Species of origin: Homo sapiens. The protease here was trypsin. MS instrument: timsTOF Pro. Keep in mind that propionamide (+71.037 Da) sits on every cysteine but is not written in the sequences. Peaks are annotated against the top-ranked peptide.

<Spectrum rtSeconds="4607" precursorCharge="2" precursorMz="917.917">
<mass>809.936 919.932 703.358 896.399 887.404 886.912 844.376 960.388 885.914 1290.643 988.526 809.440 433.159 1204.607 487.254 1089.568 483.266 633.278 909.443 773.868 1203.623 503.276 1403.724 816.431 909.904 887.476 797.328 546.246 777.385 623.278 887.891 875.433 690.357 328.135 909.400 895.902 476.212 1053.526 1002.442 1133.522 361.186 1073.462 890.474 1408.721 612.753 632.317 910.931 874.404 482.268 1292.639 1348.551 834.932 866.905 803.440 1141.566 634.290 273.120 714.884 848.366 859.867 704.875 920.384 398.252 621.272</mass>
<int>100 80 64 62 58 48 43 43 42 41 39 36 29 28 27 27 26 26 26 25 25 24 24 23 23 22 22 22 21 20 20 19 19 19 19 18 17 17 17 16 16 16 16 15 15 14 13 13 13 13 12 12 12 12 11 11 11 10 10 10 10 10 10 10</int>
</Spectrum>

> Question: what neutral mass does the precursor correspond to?
The value is 1833.819 Da, the product of (m/z − 1.00728) and 2.

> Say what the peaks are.
361.19 is y_3 +ADR | 476.21 is y_4 +D | 623.28 is y_5 +F | 797.33 is y_6 +C | 960.39 is y_7 +Y | 1073.46 is y_8 +I | 844.38 is y_13(2+) | 487.25 is b_4 | 634.29 is b_5 +M[Oxidation] | 875.43 is b_7 +QI | 273.12 is y_2-NH3 | 885.91 is precursor-CH4SO(2+) | 909.40 is precursor-NH3(2+) | 909.90 is precursor-NH3(2+)+i

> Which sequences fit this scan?
FPLEM[Oxidation]QIYCFDADR
Match confidence: 0.99

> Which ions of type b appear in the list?
b4, b5 and b7.

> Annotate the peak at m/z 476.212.
Peak at m/z 476.212, assigned y_4: the last 4 residues (DADR), charge 1+.